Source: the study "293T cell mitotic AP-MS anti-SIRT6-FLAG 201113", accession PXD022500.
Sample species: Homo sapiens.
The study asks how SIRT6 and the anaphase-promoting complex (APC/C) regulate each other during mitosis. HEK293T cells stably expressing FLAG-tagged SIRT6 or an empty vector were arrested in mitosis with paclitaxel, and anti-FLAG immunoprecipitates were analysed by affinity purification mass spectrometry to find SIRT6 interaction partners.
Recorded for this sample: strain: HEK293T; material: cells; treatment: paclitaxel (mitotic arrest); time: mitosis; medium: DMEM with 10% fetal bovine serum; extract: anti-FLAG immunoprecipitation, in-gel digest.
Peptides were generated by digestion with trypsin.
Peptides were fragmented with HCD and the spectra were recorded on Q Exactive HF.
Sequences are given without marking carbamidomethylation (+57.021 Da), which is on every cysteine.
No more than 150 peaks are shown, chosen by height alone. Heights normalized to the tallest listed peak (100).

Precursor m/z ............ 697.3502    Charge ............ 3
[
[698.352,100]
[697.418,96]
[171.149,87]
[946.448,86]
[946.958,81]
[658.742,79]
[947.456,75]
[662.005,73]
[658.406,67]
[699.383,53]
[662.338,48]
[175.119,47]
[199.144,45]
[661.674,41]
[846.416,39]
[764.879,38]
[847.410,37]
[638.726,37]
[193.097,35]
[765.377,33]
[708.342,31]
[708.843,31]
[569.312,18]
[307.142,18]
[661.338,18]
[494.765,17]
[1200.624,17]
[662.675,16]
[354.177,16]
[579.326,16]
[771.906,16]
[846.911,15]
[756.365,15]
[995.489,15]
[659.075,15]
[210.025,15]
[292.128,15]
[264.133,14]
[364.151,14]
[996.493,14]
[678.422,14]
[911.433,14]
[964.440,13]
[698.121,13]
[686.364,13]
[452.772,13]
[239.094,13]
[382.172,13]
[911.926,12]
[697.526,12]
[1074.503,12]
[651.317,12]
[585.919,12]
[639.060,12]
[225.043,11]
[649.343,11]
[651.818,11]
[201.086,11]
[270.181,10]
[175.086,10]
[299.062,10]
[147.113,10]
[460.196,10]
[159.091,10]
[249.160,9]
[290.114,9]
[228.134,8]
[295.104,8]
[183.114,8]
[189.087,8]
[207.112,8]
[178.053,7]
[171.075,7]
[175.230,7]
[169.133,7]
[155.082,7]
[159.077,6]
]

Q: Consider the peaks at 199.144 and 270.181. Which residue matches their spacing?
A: Taking the difference yields 71.037, in agreement with alanine (A), residue mass 71.037.

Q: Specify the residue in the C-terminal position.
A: K, lysine.

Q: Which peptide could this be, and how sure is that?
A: VVAEYLNGAVREESIH[Oxidation]CK - good, 90%

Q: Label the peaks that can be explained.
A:
m/z 171.149: a2
m/z 946.448: y16^2
m/z 946.958: y16^2 13C
m/z 947.456: y16^2 13C2
m/z 199.144: b2
m/z 846.416: y14^2
m/z 764.879: y13^2
m/z 765.377: y13^2 13C
m/z 708.342: y12^2
m/z 708.843: y12^2 13C
m/z 307.142: y2
m/z 354.177: int SIH[Oxidation]
m/z 846.911: y14^2 13C
m/z 756.365: y13-NH3^2
m/z 364.151: int AEY
m/z 1074.503: y8
m/z 651.317: y11^2
m/z 651.818: y11^2 13C
m/z 270.181: b3
m/z 147.113: y1
m/z 460.196: y3
m/z 290.114: y2-NH3
m/z 228.134: int GAV

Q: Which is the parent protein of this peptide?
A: Large ribosomal subunit protein mL43 (MRPL43, Q8N983), residues 75 to 92.

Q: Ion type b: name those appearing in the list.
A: b2 and b3.

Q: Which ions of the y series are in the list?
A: y1, y2, y3, y8, y11, y12, y13, y14 and y16.